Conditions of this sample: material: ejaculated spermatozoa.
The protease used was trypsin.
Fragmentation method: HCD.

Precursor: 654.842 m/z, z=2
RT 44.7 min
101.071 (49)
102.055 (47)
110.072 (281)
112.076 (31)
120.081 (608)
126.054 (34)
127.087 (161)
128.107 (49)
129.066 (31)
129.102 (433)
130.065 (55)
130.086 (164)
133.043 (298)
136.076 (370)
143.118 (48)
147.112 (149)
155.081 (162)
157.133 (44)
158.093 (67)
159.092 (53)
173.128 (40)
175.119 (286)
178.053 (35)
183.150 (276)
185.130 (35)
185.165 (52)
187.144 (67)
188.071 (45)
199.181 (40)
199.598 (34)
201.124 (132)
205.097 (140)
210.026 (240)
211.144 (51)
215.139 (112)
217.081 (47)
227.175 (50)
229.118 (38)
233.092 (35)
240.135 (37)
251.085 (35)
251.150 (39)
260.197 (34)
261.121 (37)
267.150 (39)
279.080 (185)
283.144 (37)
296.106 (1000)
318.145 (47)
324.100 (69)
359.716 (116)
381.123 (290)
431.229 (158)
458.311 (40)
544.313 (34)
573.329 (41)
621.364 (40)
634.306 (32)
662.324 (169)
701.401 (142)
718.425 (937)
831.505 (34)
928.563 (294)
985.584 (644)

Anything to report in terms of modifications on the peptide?
Yes. On the peptide: carbamidomethylation on C1.

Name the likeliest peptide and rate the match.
{"C[Carbamidomethyl]YGPIPYGLIR": 0.99}

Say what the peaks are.
a2 296.106 | y6 718.425 | y9 985.584 | imm. Y 136.076 | a1 133.043 | y8 928.563 | b3 381.123 | y1 175.119 | int PI-28 183.150 | int GP 155.081 | int GP-28 127.087 | int YGPI 431.229 | y6-17 701.401 | y6^2+ 359.716 | b2 324.100 | y1-17 158.093 | int PI 211.144 | int LI 227.175 | int YGP 318.145 | y5 621.364 | y4 458.311 | int LI-28 199.181 | int PYGLI 544.313 | y7 831.505

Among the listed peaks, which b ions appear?
b2 and b3.

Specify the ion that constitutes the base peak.
The peak at m/z 296.106 is the ion a2, which here means the first 2 residues (CY), charge 1+, minus CO.

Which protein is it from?
Mitochondrial inner membrane protease subunit 1 (IMMP1L, Q96LU5), residues 128 to 138.